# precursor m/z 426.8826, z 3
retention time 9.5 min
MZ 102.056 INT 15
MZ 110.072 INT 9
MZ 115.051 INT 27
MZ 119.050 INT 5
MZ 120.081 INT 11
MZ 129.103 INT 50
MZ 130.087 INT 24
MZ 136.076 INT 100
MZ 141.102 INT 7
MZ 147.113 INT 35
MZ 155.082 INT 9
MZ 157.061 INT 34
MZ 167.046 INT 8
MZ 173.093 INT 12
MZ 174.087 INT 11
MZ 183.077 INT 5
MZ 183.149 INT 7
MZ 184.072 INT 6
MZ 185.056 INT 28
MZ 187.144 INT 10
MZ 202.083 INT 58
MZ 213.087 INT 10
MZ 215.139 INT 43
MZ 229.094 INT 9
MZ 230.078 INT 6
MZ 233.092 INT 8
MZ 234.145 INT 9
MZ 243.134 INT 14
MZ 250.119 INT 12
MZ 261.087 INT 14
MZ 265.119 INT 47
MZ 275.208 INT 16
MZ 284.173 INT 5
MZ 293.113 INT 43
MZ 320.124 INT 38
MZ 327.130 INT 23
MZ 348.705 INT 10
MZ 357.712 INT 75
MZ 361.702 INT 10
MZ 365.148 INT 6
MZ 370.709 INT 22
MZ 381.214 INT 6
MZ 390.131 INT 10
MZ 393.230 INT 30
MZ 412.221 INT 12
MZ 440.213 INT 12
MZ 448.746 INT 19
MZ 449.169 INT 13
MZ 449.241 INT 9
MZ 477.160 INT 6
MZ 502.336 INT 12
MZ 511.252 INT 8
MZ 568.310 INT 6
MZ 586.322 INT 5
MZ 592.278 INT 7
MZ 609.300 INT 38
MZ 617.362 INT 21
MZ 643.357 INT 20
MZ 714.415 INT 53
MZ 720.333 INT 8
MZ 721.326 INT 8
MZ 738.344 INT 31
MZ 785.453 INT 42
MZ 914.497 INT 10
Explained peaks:
* 147.113 = y1
* 275.208 = y2
* 502.336 = y4
* 617.362 = y5
* 714.415 = y6
* 357.712 = y6++
* 785.453 = y7
* 393.230 = y7++
* 914.497 = y8
* 202.083 = b2
* 365.148 = b3
* 129.103 = y1-H2O
* 130.087 = y1-NH3
* 348.705 = y6-H2O++
* 448.746 = y8-H2O++
* 449.241 = y8-NH3++
* 184.072 = b2-H2O
* 185.056 = b2-NH3
* 477.160 = b4-NH3
* 174.087 = a2
* 213.087 = internal PD
* 230.078 = internal DN
* 265.119 = internal YE-CO
* 293.113 = internal YE
* 327.130 = internal PDN
* 440.213 = internal PDNI
* 568.310 = internal PDNIK
* 102.056 = Imm-E
* 136.076 = Imm-Y
Peptide: SNYEAPDNIKK
Probability: 99%
Not ruled out: none
Calculated monoisotopic mass: 1277.6252 Da
Error: +0.6 ppm
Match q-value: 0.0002
Protein match: Mitochondrial acidic protein MAM33, putative (PF3D7_1434800, Q8ILB6)

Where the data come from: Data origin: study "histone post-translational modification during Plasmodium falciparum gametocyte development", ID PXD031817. The sample was sourced from Plasmodium falciparum 3D7. Experimental condition: strain: 3D7; material: gametocytes; extract: acid-extracted histones, in-gel digest. The proteins were cleaved with trypsin. Tandem mass spectra were obtained on Q Exactive Plus.